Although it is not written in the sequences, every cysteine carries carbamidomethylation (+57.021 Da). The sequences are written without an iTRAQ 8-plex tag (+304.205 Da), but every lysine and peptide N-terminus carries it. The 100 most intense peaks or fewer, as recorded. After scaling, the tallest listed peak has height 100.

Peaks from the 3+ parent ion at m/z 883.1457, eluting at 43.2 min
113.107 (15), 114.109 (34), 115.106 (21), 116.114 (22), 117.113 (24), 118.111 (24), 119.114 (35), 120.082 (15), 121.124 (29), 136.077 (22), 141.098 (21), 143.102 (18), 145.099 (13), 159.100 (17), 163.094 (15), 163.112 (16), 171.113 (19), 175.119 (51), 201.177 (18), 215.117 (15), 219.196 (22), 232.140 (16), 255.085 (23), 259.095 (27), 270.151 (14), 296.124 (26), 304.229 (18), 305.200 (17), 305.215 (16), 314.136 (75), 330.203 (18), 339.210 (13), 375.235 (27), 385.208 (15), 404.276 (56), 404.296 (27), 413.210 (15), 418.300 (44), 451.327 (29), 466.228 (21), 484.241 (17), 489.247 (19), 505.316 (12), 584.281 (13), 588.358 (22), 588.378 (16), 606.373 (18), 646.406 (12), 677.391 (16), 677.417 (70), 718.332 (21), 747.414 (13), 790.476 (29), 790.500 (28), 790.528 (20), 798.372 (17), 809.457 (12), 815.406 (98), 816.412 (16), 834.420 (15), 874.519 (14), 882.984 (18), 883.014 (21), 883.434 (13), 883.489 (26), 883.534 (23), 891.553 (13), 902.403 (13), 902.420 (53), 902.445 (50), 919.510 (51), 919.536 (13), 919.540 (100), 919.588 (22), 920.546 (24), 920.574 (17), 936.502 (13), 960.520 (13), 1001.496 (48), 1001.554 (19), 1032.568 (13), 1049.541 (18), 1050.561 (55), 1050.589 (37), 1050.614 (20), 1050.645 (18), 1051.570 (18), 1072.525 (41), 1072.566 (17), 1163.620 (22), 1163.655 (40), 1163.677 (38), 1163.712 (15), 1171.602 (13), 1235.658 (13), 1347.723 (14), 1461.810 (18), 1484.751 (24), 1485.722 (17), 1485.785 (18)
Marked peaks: 113.107: reporter ion | 114.109: reporter ion | 115.106: reporter ion | 116.114: reporter ion | 117.113: reporter ion | 118.111: reporter ion | 119.114: reporter ion | 175.119: y1 | 215.117: y2-NH3 | 232.140: y2 | 296.124: int PTD-H2O | 305.215: whole tag | 314.136: int PTD | 385.208: int DVAV | 404.276: b1 | 484.241: int PTDVA | 489.247: y5 | 588.358: b3-H2O | 606.373: b3 | 677.417: b4 | 790.500: b5 | 798.372: y9-NH3 | 815.406: y9 | 816.412: y9 iso1 | 902.420: y10 | 919.540: b6 | 920.546: b6 iso1 | 1001.496: y11 | 1032.568: b7-H2O | 1050.589: b7 | 1072.525: y12 | 1163.655: b8 | 1171.602: y13 | 1484.751: y16
Top candidate: VTTAIEMLPTDVAVSPAGTAGEGR
Chance of being right: 99%
Modified residues: only the fixed ones | Formula: C106[13C]7H191N30[15N]O39S | Monoisotopic mass: 2646.3841 Da | Precursor error: +11.8 ppm | Share of listed intensity explained: 46% | Bond coverage: 15 of 23 | Protein match: SUN domain-containing protein (Ahy_A01g000149, A0A445EJN7) | Organism: Arachis hypogaea | Stretches of unproven order: P9-D11, P16-T19, A20-E22

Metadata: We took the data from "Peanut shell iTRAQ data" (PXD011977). organism=Arachis hypogaea. The sample: run type: fraction series; material: shell; extract: high-pH reversed-phase peptide fraction; itraq channels: mixed treatment conditions. Peptides were generated by digestion with trypsin. Measurements were performed with TripleTOF 5600 as the instrument.